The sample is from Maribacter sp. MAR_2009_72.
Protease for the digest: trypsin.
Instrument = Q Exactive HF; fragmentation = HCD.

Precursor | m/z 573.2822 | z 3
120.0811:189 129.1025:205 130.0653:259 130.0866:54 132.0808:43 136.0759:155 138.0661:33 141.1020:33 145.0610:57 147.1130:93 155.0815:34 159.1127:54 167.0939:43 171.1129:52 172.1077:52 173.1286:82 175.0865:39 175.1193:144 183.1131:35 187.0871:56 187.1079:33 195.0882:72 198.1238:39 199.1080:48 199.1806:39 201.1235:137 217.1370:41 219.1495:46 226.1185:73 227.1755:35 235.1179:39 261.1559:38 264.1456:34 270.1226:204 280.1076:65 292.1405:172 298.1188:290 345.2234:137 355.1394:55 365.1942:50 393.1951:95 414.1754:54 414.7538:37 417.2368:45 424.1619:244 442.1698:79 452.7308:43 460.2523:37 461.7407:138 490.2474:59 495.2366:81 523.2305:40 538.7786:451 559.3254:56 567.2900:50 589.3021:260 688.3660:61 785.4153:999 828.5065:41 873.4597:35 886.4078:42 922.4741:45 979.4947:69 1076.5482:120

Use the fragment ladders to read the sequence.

Since the precursor at m/z 573.2822 has charge 3+, its neutral mass is 1716.825 Da.

In the y series, reading runs from the C-terminus and begins at water plus a proton (19.018):
y1 175.1193: +156.1015 = R
y3 345.2234: +170.1041 = tentatively A + V, or G + L/I, order unknown
y4 460.2523: +115.0289 = D
y5 559.3254: +99.0731 = V
y6 688.3660: +129.0406 = E
y7 785.4153: +97.0493 = P
y8 922.4741: +137.0588 = H
y9 979.4947: +57.0206 = G
y10 1076.5482: +97.0535 = P
Gap from the last y ion to MH+: 641.28 = an open gap

We read the b series from the N-terminus, starting from a proton (1.007):
b? 298.1188: +297.1115 = an open gap
b? 355.1394: +57.0206 = G
b? 442.1698: +87.0304 = S

Joining the ladders at b 442.1698 and y 1076.5482: 200.12 = tentatively L/I + S, or T + V, order unknown

Combined: [297.1115]GS[200.12]PGHPEVD[170.1041]R. These steps give only the mass of each gap.

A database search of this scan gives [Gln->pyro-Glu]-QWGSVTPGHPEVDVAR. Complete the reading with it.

The gap of 297.1115 is [Gln->pyro-Glu]-QW, calculated 297.111.
The gap of 200.12 is VT, calculated 200.116.
The gap of 170.1041 is VA, calculated 170.106.
Whole peptide: calculated 1716.822 Da, measured 1716.825.

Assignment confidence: 0.99
Ion assignments:
145.0610  int GS
155.0815  int PG
159.1127  int SV-CO
167.0939  int GH-CO
171.1129  int VA
173.1286  int VT-CO
175.1193  y(1)
183.1131  int VT-H2O
187.1079  int SV
195.0882  int GH
199.1080  int TP
201.1235  int VT
235.1179  int HP
270.1226  a(2)
280.1076  b(2)-H2O
292.1405  int PGH
298.1188  b(2)
345.2234  y(3)
355.1394  b(3)
414.1754  a(4)
424.1619  b(4)-H2O
442.1698  b(4)
452.7308  y(8)-H2O 2+
460.2523  y(4)
461.7407  y(8) 2+
490.2474  y(9) 2+
523.2305  b(5)-H2O
538.7786  y(10) 2+
559.3254  y(5)
589.3021  y(11) 2+
688.3660  y(6)
785.4153  y(7)
922.4741  y(8)
979.4947  y(9)
1076.5482  y(10)